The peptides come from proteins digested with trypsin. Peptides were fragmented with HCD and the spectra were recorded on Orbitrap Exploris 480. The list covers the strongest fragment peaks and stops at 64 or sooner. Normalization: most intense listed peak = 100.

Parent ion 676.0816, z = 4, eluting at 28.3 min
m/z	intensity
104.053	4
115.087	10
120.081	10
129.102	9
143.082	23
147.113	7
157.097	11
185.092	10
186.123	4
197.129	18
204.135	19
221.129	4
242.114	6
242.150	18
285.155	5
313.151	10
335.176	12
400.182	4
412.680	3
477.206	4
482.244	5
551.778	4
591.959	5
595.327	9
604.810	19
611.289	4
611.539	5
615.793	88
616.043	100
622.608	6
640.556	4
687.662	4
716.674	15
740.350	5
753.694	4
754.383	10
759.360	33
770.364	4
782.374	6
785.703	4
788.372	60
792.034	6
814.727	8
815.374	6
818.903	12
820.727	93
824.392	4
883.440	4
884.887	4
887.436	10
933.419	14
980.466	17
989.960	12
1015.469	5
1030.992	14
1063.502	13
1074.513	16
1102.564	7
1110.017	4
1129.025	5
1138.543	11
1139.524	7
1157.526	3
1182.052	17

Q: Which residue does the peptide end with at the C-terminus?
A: K, lysine.

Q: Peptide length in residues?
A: 27 residues.

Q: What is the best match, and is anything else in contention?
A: AAVPSGASTGEHEAVELRDGGDIFMGK
Posterior probability: 99%
Other possibilities: nothing close

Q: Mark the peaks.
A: y24++++ iso1 616.043 | y24+++ 820.727 | y24++++ 615.793 | y23+++ 788.372 | y22+++ 759.360 | b2+ 143.082 | y2+ 204.135 | y11++ 604.810 | b3+ 242.150 | internal VP 197.129 | y18++ 980.466 | y23++ 1182.052 | y20++ 1074.513 | y20+++ 716.674 | y19++ 1030.992 | y15++ 818.903 | y3+ 335.176 | y22++ 1138.543 | internal PS-CO 157.097 | internal PS 185.092 | y16++ 887.436 | y14++ 754.383 | Imm-F 120.081 | a2+ 115.087 | internal PSGA 313.151 | y1-H2O+ 129.102 | y5+ 595.327 | y1+ 147.113 | internal PSG 242.114 | y4+ 482.244 | y16+++ 591.959 | y21+++ 740.350 | Imm-M 104.053 | y2-H2O+ 186.123 | y25++++ 640.556 | y21++ 1110.017 | internal PSGAS 400.182 | y19+++ 687.662 | y8+ 824.392